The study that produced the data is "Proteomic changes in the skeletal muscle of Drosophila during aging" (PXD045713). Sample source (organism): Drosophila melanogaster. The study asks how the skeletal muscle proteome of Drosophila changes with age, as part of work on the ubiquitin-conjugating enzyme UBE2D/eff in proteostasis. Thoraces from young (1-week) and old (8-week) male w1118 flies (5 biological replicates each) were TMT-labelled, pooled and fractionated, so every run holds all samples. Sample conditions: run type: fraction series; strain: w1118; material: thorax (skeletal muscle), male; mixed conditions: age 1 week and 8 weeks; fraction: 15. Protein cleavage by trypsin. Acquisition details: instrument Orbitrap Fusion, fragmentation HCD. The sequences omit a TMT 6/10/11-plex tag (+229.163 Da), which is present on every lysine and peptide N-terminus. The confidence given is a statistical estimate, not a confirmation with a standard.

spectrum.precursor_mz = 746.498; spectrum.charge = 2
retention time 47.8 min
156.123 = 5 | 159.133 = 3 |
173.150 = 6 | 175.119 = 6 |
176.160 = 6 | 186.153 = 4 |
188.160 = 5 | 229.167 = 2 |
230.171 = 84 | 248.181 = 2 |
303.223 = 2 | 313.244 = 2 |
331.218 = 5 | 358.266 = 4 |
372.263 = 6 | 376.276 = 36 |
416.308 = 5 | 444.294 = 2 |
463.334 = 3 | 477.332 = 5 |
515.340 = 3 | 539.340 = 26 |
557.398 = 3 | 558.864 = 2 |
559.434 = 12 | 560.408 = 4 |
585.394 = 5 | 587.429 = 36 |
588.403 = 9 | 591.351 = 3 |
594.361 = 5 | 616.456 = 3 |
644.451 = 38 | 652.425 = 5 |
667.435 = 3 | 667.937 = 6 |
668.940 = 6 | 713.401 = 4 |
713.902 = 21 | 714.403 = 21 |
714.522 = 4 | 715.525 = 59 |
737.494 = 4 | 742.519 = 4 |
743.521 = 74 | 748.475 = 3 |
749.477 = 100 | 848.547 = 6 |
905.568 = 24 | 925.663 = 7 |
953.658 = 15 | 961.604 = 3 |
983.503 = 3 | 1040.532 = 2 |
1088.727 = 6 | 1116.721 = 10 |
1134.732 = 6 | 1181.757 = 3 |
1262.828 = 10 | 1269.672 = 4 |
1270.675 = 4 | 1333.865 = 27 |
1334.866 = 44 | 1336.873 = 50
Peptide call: KGVPLYK - 99%
Formula: C63[13C]12H125N12[15N]3O15; Theoretical neutral mass: 1490.9793 Da; Cleavages seen: 6 of 6; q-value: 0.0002; Source protein: Enolase (Eno, P15007); Order not shown by the fragments: none
Ions assigned:
| m/z | ion |
|---|---|
| 376.28 | y1 |
| 539.34 | y2 |
| 652.43 | y3 |
| 749.48 | y4 |
| 848.55 | y5 |
| 905.57 | y6 |
| 587.43 | b1 |
| 644.45 | b2 |
| 743.52 | b3 |
| 953.66 | b5 |
| 477.33 | b5++ |
| 1116.72 | b6 |
| 558.86 | b6++ |
| 358.27 | y1-H2O |
| 559.43 | a1 |
| 616.46 | a2 |
| 715.53 | a3 |
| 925.66 | a5 |
| 1088.73 | a6 |
| 737.49 | parent-H2O++ |
| 230.17 | whole tag |